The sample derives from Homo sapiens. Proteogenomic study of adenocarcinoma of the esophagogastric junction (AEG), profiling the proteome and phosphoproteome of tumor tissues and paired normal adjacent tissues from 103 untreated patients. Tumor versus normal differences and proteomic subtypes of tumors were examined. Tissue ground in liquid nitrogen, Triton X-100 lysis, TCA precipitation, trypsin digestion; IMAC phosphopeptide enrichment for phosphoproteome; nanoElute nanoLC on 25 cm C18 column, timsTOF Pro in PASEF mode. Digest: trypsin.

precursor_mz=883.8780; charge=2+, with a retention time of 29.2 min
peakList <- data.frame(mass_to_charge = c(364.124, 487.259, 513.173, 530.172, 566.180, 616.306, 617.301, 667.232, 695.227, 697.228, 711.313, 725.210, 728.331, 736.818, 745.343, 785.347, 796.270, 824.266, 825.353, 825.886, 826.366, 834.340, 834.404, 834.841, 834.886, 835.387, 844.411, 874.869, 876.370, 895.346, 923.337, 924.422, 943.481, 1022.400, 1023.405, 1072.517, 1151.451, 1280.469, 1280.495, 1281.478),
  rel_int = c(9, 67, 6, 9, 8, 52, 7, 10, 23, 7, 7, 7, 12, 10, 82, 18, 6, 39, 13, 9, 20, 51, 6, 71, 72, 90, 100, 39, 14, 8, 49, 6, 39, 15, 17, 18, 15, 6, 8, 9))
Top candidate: VPSS[Phospho]DEEVVEEPQSR (confidence 65%); VPS[Phospho]SDEEVVEEPQSR (confidence 35%)
The site of the modification is ambiguous.
Observed mass: 1765.741 Da
Interpreted peaks (best match):
487.26: y4+
566.18: b5+
616.31: y5+
667.23: a6+
695.23: b6+
736.82: y13-H3PO4++
745.34: y6+
785.35: y14-H3PO4++
796.27: a7+
824.27: b7+
825.35: b8-H3PO4+
834.34: y14++
834.84: y14++ isotope
834.89: precursor-H3PO4++
835.39: precursor-H3PO4++ isotope
844.41: y7+
874.87: precursor-H2O++
895.35: a8+
923.34: b8+
924.42: b9-H3PO4+
943.48: y8+
1022.40: b9+
1023.41: b9+ isotope
1072.52: y9+
1151.45: b10+
1280.50: b11+